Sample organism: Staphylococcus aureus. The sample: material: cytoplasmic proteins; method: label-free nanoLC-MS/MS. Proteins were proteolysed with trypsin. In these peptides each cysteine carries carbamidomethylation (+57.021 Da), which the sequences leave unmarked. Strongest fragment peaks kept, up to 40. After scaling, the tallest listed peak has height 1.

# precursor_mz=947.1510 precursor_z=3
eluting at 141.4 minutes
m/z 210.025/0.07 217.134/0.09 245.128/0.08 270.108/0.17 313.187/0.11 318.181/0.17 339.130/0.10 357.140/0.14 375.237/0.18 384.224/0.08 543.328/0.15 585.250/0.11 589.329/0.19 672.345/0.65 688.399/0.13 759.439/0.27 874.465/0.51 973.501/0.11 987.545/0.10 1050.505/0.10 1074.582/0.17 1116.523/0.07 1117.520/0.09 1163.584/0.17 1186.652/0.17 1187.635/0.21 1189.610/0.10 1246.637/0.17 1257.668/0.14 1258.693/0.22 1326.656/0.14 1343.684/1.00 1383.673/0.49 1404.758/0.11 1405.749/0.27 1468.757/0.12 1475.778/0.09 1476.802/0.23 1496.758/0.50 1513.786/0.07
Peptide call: ALQAWDIDHLYGIPGDSIDAVVDSLR - very strong, 99%
Modified residues: none
Molecular formula: C127H195N33O41
Calculated monoisotopic mass: 2838.4188 Da
Precursor mass error: +4.3 ppm
Intensity explained: 71%
Backbone bonds with an ion: 16 of 25
Residues the ladder does not order: A1-Q3, W5-H9, V22-D23, S24-R26
Fragment assignments:
ion	m/z
int. PGD	270.11
b3	313.19
int. PGDS	357.14
y3	375.24
b4	384.22
int. PGDSID	585.25
y5	589.33
y13++	672.35
y6	688.40
y7	759.44
y8	874.47
y9	987.55
b9	1050.51
y10	1074.58
b10	1163.58
y11	1189.61
y12	1246.64
b11	1326.66
y13	1343.68
b12	1383.67
a13	1468.76
b13	1496.76
y15	1513.79